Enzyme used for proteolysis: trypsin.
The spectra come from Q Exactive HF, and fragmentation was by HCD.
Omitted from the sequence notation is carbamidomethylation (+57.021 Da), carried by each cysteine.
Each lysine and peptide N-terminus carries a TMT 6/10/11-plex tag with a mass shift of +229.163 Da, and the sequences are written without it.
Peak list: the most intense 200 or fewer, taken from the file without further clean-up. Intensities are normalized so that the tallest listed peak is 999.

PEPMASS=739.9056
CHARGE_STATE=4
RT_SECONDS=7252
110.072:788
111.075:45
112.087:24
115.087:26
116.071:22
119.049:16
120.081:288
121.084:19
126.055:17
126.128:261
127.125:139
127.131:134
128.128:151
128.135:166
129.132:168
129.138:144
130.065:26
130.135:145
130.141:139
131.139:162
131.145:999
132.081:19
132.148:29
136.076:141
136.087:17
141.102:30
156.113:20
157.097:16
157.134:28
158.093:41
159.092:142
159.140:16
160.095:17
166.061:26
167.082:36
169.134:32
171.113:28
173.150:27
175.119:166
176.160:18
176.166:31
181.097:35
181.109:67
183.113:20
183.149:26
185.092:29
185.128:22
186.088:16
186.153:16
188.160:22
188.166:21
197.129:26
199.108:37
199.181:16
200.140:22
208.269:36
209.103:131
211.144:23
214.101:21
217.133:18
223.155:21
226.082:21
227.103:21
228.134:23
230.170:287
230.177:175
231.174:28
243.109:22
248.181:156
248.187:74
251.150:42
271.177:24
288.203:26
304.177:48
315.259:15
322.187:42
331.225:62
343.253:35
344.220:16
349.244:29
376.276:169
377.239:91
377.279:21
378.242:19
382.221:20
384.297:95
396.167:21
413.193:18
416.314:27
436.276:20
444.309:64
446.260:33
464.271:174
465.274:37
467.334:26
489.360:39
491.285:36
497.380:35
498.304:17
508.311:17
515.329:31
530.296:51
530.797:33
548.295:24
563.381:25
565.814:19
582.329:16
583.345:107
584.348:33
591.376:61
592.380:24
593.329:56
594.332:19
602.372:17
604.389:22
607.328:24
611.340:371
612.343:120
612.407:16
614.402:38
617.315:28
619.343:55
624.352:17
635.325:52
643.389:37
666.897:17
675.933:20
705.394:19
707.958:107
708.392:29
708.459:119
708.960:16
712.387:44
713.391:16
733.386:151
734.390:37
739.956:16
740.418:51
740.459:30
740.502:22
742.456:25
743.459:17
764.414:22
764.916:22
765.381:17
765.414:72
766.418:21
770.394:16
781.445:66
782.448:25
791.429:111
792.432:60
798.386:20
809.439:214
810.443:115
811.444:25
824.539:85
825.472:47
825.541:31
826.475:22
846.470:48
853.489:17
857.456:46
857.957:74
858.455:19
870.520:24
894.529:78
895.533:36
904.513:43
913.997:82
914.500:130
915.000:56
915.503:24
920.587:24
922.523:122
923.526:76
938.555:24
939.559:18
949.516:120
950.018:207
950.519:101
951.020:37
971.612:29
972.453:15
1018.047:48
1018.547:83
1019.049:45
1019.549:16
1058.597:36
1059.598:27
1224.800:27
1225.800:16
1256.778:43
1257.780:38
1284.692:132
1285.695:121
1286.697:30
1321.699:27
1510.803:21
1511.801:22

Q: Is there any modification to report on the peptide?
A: No reportable modification.

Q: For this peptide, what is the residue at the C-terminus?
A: Arginine, written R.

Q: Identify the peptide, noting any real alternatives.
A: FSFPTIHAIWSRPESTQVQNILR
Assignment confidence: 0.99

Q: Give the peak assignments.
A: 110.072 [imm H] | 111.075 [imm H isotope] | 112.087 [imm R-NH3] | 120.081 [imm F] | 121.084 [imm F isotope] | 126.128 [tag reporter] | 127.125 [tag reporter] | 127.131 [tag reporter] | 128.128 [tag reporter] | 128.135 [tag reporter] | 129.132 [tag reporter] | 129.138 [tag reporter] | 130.135 [tag reporter] | 130.141 [tag reporter] | 131.139 [tag reporter] | 131.145 [tag reporter] | 132.148 [tag reporter isotope] | 157.134 [internal AI-CO] | 158.093 [y1-NH3] | 159.092 [imm W] | 160.095 [imm W isotope] | 171.113 [internal PT-CO] | 175.119 [y1] | 181.097 [internal PT-H2O] | 181.109 [internal HA-CO] | 185.128 [internal AI] | 199.108 [internal PT] | 200.140 [internal QV-CO] | 209.103 [internal HA] | 223.155 [internal IH-CO] | 227.103 [internal PE] | 228.134 [internal QV] | 230.170 [cleaved tag] | 231.174 [cleaved tag isotope] | 243.109 [internal QN] | 251.150 [internal IH] | 271.177 [y2-NH3] | 288.203 [y2] | 322.187 [internal IHA] | 349.244 [a1] | 377.239 [b1] | 378.242 [b1 isotope] | 436.276 [a2] | 446.260 [b2-H2O] | 464.271 [b2] | 465.274 [b2 isotope] | 498.304 [y4-NH3] | 515.329 [y4] | 530.296 [b7^2] | 530.797 [b7^2 isotope] | 565.814 [b8^2] | 583.345 [a3] | 584.348 [a3 isotope] | 593.329 [b3-H2O] | 594.332 [b3-H2O isotope] | 611.340 [b3] | 612.343 [b3 isotope] | 643.389 [y5] | 708.392 [b4] | 712.387 [y12-NH3^2] | 742.456 [y6] | 743.459 [y6 isotope] | 764.414 [y13^2] | 764.916 [y13^2 isotope] | 781.445 [a5] | 782.448 [a5 isotope] | 791.429 [b5-H2O] | 792.432 [b5-H2O isotope] | 809.439 [b5] | 810.443 [b5 isotope] | 811.444 [b5 2nd isotope] | 853.489 [y7-NH3] | 857.456 [y14^2] | 857.957 [y14^2 isotope] | 858.455 [y14^2 2nd isotope] | 870.520 [y7] | 894.529 [a6] | 895.533 [a6 isotope] | 904.513 [b6-H2O] | 913.997 [y15^2] | 914.500 [y15^2 isotope] | 915.000 [y15^2 2nd isotope] | 915.503 [y15^2 3rd isotope] | 922.523 [b6] | 923.526 [b6 isotope] | 949.516 [y16^2] | 950.018 [b14^2] | 950.519 [b14^2 isotope] | 951.020 [b14^2 2nd isotope] | 1018.047 [y17^2] | 1018.547 [y17^2 isotope] | 1019.049 [y17^2 2nd isotope] | 1019.549 [y17^2 3rd isotope] | 1058.597 [y9] | 1059.598 [y9 isotope] | 1284.692 [y11] | 1285.695 [y11 isotope] | 1286.697 [y11 2nd isotope] | 1510.803 [y13-NH3] | 1511.801 [y13-NH3 isotope]

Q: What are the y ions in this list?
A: y1, y2, y4, y5, y6, y7, y9, y11, y13, y14, y15, y16 and y17.

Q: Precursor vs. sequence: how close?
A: The calculated value is m/z 739.9053, and the resulting error is +0.4 ppm.

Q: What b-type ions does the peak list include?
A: b1, b2, b3, b4, b5, b6, b7, b8 and b14.